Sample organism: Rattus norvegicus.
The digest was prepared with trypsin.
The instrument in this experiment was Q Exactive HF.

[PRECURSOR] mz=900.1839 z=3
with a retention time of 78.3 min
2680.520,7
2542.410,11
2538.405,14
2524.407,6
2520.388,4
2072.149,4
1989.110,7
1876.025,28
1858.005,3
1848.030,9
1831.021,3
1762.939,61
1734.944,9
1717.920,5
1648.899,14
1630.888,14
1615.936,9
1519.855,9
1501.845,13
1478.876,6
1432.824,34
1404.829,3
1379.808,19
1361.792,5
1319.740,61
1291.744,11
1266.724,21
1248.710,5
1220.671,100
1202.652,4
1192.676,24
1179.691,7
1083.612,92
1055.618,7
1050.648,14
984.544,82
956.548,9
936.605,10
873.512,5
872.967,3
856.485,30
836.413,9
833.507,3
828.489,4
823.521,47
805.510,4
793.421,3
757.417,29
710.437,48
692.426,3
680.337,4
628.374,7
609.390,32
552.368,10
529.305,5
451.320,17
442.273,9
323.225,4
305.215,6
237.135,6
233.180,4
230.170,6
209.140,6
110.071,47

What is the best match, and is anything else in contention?
[TMTpro]-HSVEVQVHVLSENILTGTK[TMTpro] (prob. 0.99)

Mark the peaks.
immonium H at 110.071; internal VH-28 at 209.140; internal VH at 237.135; cleaved tag at 305.215; b1 at 442.273; y1 at 451.320; b2 at 529.305; y2 at 552.368; y3 at 609.390; b3 at 628.374; y4-18 at 692.426; y4 at 710.437; b4 at 757.417; y5-18 at 805.510; y5 at 823.521; a5 at 828.489; b5 at 856.485; b13-18^2 at 872.967; y6 at 936.605; a6 at 956.548; b6 at 984.544; y7 at 1050.648; a7 at 1055.618; b7 at 1083.612; y8 at 1179.691; a8 at 1192.676; b8-18 at 1202.652; b8 at 1220.671; y9-18 at 1248.710; y9 at 1266.724; a9 at 1291.744; b9 at 1319.740; y10-18 at 1361.792; y10 at 1379.808; a10 at 1404.829; b10 at 1432.824; y11 at 1478.876; b11-18 at 1501.845; b11 at 1519.855; y12 at 1615.936; b12-18 at 1630.888; b12 at 1648.899; a13 at 1734.944; b13 at 1762.939; a14 at 1848.030; b14-18 at 1858.005; b14 at 1876.025; b15 at 1989.110; b16-18 at 2072.149

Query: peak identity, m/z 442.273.
Assignment for m/z 442.273: b1, i.e. the first residue (H), charge 1+.

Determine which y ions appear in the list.
y1, y2, y3, y4, y5, y6, y7, y8, y9, y10, y11 and y12.